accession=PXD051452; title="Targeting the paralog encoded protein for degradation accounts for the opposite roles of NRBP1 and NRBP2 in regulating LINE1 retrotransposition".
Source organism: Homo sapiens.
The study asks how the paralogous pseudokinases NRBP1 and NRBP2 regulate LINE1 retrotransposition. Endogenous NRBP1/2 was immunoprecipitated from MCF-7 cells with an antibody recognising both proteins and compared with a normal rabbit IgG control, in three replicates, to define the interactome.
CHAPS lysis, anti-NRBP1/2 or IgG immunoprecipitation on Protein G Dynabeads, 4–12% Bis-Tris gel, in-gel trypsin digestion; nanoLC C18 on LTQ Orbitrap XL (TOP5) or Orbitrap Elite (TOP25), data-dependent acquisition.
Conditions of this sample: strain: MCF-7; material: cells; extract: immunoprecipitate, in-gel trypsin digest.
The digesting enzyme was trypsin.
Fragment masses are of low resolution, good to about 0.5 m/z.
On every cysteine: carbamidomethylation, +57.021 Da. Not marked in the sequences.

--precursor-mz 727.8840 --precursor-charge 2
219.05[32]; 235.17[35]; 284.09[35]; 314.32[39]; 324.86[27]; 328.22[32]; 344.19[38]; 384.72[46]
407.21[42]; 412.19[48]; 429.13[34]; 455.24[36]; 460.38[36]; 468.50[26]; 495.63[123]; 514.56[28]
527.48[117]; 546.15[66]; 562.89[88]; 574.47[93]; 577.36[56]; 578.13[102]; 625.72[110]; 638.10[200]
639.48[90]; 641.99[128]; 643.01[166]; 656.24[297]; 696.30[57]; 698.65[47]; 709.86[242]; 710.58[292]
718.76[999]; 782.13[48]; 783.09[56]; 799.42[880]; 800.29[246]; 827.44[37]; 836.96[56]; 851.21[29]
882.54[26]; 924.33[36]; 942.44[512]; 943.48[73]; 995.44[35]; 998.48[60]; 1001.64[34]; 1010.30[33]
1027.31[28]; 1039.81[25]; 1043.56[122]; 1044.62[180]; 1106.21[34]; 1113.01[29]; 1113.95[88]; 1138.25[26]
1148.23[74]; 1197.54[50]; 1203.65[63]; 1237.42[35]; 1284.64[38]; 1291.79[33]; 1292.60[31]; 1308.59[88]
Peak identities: 284.09 b3, 328.22 y3-H2O, 412.19 b4, 460.38 y4, 574.47 y5, 639.48 b6-NH3, 643.01 y11++, 656.24 b6, 718.76 prec-H2O++, 799.42 y7, 800.29 y7 M+1, 924.33 y8-H2O, 942.44 y8, 943.48 y8 M+1, 995.44 b9, 1043.56 y9, 1237.42 b11, 1284.64 y11, 1308.59 b12
Peptide call: GLLQTE[+14.0157]PQNNQAK
Confidence: 0.90
Mods: methylation on E6 | Molecular formula: C61H103N19O22 | Theoretical neutral mass: 1453.7525 Da | Mass error: +0.6 ppm | Cleavages seen: 9 of 12 | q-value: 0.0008 | Protein's organism: Homo sapiens | Neutral mass: 1453.753 Da | Order not shown by the fragments: G1-L2, P7-Q8, N10-Q11